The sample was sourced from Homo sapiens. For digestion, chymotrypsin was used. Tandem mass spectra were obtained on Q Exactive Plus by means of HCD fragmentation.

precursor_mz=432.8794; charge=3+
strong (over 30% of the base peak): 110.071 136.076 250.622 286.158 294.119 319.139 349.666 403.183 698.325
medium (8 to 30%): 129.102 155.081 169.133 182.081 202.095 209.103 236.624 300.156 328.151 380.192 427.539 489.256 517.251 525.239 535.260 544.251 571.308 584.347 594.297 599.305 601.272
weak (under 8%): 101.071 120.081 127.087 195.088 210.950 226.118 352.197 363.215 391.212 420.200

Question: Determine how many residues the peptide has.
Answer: Length: 12 residues.

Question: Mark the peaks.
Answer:
m/z 182.081: y1 +Y
m/z 319.139: y2 +H
m/z 544.251: y4 +PQ
m/z 601.272: y5 +G
m/z 698.325: y6 +P
m/z 349.666: y6 2+
m/z 209.103: b2 +HA
m/z 403.183: b4 +HG
m/z 202.095: b4 2+
m/z 250.622: b5 2+ +P
m/z 599.305: b6 +V
m/z 300.156: b6 2+
m/z 328.151: b3-H2O
m/z 571.308: a6
m/z 127.087: internal GP-CO
m/z 155.081: internal GP
m/z 195.088: internal HG
m/z 226.118: internal PQ
m/z 380.192: internal PGPQ
m/z 420.200: internal GPQH
m/z 517.251: internal PGPQH
m/z 101.071: imm(Q)
m/z 110.071: imm(H)
m/z 136.076: imm(Y)

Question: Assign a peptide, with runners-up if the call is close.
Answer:
  HAHGPVPGPQHY	0.99

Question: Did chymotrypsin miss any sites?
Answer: No.

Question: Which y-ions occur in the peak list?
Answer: y1, y2, y4, y5 and y6.

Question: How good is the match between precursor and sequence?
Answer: Since the calculated m/z is 432.8793, the error works out to +0.3 ppm.

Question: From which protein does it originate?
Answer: IQ motif and SEC7 domain-containing protein 2 (IQSEC2, Q5JU85), residues 1323 to 1334.